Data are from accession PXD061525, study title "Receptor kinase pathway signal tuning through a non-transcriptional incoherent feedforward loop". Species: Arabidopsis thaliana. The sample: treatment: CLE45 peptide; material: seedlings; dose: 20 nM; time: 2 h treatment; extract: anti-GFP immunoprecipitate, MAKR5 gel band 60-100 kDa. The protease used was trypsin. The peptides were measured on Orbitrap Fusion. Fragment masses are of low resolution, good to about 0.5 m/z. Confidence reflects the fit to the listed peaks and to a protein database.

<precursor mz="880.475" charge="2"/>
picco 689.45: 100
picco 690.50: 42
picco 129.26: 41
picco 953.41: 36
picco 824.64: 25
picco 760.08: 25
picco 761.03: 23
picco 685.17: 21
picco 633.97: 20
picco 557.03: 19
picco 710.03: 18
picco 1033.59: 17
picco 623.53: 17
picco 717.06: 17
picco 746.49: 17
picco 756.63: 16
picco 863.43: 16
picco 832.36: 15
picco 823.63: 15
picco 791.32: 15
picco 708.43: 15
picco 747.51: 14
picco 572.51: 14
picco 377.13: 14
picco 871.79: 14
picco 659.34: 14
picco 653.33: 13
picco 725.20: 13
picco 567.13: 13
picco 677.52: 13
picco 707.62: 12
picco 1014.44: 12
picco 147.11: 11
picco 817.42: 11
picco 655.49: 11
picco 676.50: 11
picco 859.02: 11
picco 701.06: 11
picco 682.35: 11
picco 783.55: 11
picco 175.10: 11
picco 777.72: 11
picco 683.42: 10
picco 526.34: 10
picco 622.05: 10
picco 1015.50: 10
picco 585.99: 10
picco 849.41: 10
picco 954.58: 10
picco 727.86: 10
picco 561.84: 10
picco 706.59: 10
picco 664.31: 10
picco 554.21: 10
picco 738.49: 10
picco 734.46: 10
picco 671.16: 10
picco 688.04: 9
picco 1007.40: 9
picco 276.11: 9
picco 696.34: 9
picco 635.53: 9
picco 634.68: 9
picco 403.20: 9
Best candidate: IKKEDASEIIQQTEK
Confidence: probable, 90%
Mods: none | Elemental formula: C75H130N20O28 | Cleavages seen: 6 of 14 | Measured neutral mass: 1758.935 Da | Order not fixed by the main ion series: I1-K2, K3-A6, S7-I9, I10-Q12
Assigned peaks:
129.26 → y1-H2O
147.11 → y1
276.11 → y2
377.13 → y3
685.17 → b6
746.49 → y6
760.08 → y13²⁺
1014.44 → b9